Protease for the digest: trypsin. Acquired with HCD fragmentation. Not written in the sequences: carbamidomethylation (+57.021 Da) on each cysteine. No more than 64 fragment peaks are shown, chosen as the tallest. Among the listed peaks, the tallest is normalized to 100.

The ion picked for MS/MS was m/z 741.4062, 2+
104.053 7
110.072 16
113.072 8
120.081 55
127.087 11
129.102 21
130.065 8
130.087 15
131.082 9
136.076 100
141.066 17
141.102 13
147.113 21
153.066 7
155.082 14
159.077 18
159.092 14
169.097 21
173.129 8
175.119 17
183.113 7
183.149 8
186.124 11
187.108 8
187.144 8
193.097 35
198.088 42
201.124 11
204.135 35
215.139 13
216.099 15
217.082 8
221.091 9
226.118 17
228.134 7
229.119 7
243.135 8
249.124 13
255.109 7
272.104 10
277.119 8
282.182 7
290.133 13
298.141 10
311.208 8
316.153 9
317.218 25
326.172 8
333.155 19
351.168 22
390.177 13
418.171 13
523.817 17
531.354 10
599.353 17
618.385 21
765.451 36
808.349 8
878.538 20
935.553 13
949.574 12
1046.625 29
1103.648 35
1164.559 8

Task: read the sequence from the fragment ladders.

Given a precursor m/z of 741.4062 and a charge of 2+, the neutral mass equals 1480.798 Da.

y ions: C-terminus first, starting mass water plus a proton (19.018):
y1 147.113: +128.095 = K
y2 204.135: +57.022 = G
y3 317.218: +113.083 = L/I
y5 531.354: +214.136 = a mass that would fit L/I + T
y6 618.385: +87.031 = S
y7 765.451: +147.066 = F
y8 878.538: +113.087 = L/I
y9 949.574: +71.036 = A
y10 1046.625: +97.051 = P
y11 1103.648: +57.023 = G
Difference between MH+ and the last y ion: 378.16 = an unresolved gap

b series from the N-terminal end, starting value H+ (1.007):
b2 159.077: +158.070 = a mass that would fit A + S, or G + T
b3 216.099: +57.022 = G

Given the precursor mass, the b ion at 216.099 and the y ion at 1103.648 break bonds that are 163.07 apart: Y

That gives [158.070 Da]GYGPALFS[214.136 Da]LGK; these steps do not settle the rest. Read L as L or I.

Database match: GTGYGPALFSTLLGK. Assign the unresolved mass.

158.070 = GT (calculated 158.069)
214.136 = TL (calculated 214.132)
The whole peptide comes to 1480.793 Da, against 1480.798 measured.

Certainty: 0.99
Ion assignments:
120.08	F immonium
127.09	internal-GP-CO
129.10	y1-H2O
130.09	y1-NH3
131.08	a2
136.08	Y immonium
141.07	b2-H2O
141.10	internal-PA-CO
147.11	y1
155.08	internal-GP
159.08	b2
169.10	internal-PA
186.12	y2-H2O
187.11	y2-NH3
187.14	internal-TL-CO
193.10	internal-GY-CO
198.09	b3-H2O
204.14	y2
215.14	internal-TL
216.10	b3
221.09	internal-GY
226.12	internal-GPA
282.18	internal-PAL
317.22	y3
418.17	b5-H2O
523.82	y10^2+
531.35	y5
618.39	y6
765.45	y7
878.54	y8
949.57	y9
1046.63	y10
1103.65	y11